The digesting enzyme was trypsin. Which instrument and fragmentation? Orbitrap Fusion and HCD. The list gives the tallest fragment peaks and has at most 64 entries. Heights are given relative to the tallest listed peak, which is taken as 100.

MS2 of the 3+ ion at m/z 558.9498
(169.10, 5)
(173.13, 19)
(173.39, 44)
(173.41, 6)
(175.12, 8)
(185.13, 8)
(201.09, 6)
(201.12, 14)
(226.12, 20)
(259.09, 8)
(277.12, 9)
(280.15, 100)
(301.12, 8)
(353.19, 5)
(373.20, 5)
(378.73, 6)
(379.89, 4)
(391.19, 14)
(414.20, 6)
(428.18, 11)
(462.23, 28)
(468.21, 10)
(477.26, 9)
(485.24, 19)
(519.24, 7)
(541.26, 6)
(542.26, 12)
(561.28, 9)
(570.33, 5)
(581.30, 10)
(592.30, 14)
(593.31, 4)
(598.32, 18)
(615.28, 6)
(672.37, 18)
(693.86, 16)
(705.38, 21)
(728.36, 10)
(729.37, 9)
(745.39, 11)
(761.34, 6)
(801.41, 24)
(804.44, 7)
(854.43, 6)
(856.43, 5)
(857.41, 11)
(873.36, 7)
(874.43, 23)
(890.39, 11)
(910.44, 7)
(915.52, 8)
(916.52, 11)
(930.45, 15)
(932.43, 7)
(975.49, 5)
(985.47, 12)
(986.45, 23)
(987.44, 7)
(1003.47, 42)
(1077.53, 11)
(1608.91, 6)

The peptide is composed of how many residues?
Its length is 15 residues.

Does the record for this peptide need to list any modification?
Yes, report deamidation on Q9.

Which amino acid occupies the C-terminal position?
The residue is arginine (R).

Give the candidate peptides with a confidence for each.
IANGEIFEQ[+0.9840]IPASER (confident, 99%)

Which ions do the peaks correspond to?
169.10 internal PA, 175.12 y1, 185.13 b2, 259.09 internal EQ[+0.9840], 277.12 internal FE, 280.15 y5^2, 301.12 internal NGE, 391.19 y3, 414.20 internal NGEI, 462.23 y4, 468.21 b5-17, 485.24 b5, 519.24 internal EIFE, 542.26 y5-17, 570.33 a6, 581.30 b6-17, 598.32 b6, 672.37 y6, 728.36 b7-17, 745.39 b7, 801.41 y7, 857.41 b8-17, 874.43 b8, 930.45 y8, 985.47 b9-18, 986.45 b9-17, 1003.47 b9, 1077.53 y9

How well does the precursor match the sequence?
+0.9 ppm, based on a calculated m/z of 558.9493.

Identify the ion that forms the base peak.
It is y5^2 at m/z 280.15: the last 5 residues (PASER), charge 2+.